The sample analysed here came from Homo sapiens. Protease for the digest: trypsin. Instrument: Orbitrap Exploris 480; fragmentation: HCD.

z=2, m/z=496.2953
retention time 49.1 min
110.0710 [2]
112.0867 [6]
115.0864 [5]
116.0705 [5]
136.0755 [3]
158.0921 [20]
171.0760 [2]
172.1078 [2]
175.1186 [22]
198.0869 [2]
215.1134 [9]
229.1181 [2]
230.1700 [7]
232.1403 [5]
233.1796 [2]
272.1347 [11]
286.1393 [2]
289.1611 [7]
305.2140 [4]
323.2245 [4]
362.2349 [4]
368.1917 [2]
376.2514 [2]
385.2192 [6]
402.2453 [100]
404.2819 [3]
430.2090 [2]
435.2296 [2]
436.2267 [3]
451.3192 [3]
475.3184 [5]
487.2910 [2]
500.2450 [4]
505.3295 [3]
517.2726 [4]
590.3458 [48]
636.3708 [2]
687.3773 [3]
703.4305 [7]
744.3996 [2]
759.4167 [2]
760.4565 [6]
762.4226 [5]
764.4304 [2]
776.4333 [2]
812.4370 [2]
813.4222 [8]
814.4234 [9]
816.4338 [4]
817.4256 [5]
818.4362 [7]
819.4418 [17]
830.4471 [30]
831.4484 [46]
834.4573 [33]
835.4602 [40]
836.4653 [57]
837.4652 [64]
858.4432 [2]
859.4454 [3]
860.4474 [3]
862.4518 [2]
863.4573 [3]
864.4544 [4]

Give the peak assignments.
immonium R-NH3 (112.09); y1-NH3 (158.09); y1 (175.12); y2-NH3 (215.11); y2 (232.14); y3-NH3 (272.13); int. DLG (286.14); y3 (289.16); intact tag (305.21); b1 (362.23); y4-NH3 (385.22); y4 (402.25); b2 (475.32); precursor-H2O++ (487.29); y5-NH3 (500.25); y5 (517.27); b3 (590.35); b4 (703.43); b5 (760.46)

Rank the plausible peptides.
1) (+304.21)-GLDLGGR - very strong

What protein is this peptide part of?
Neuroblast differentiation-associated protein AHNAK (AHNAK, Q09666), residues 264 to 270.

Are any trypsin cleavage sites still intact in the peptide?
It has none.

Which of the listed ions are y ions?
y1, y2, y3, y4 and y5.

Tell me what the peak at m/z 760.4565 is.
m/z 760.4565 is b5: the first 5 residues (GLDLG), charge 1+.